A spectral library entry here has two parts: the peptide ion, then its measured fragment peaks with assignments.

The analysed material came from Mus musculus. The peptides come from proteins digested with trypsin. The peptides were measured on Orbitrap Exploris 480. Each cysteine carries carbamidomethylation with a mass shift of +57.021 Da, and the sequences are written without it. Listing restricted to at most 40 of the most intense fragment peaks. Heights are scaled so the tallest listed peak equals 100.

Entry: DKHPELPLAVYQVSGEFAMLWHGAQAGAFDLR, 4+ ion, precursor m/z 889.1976
120.080	2	imm(F)
136.075	5	imm(Y)
175.118	3	y1
288.201	5	y2
292.127	2	?
564.310	3	?
678.350	1	y6
720.363	2	b6
930.493	1	b8
988.974	1	y18++
1001.538	6	b9
1005.506	6	y10
1082.523	2	?
1100.605	8	b10
1137.545	1	y21-NH3++
1138.032	1	?
1142.564	8	y11
1214.486	4	?
1227.574	1	y22++
1263.667	3	b11
1328.642	5	y12
1391.725	2	b12
1441.734	2	y13
1572.757	1	y14
1603.685	1	?
1643.800	1	y15
1759.770	5	?
1777.788	100	?
1790.864	2	y16
1794.753	1	?
1977.929	2	?
2063.961	8	y19
2162.052	2	?
2291.075	1	y21
Posterior probability: 99%

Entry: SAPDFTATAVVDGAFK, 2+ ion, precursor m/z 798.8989
110.071	18	?
120.080	10	imm(F)
129.102	13	y1-H2O
136.075	22	?
143.117	11	?
147.112	8	y1
171.112	12	?
175.119	8	?
199.179	11	?
213.086	28	?
302.148	10	?
360.154	13	int(PDF)
422.238	19	y4
461.201	8	int(PDFT)
537.265	25	y5
636.331	14	y6
652.305	10	?
663.813	8	?
710.852	8	y14-H2O++
735.405	15	y7
780.392	63	?
806.434	12	y8
907.482	39	y9
940.392	12	?
943.458	10	b10-H2O
970.510	8	?
978.514	37	y10
1027.537	13	?
1071.428	10	?
1079.572	37	y11
1226.648	11	y12
1227.631	10	?
1239.686	9	?
1275.528	8	?
1346.639	8	?
1371.566	100	?
1438.712	31	y14
1579.763	20	?
1953.947	11	?
2251.171	14	?
Posterior probability: 99%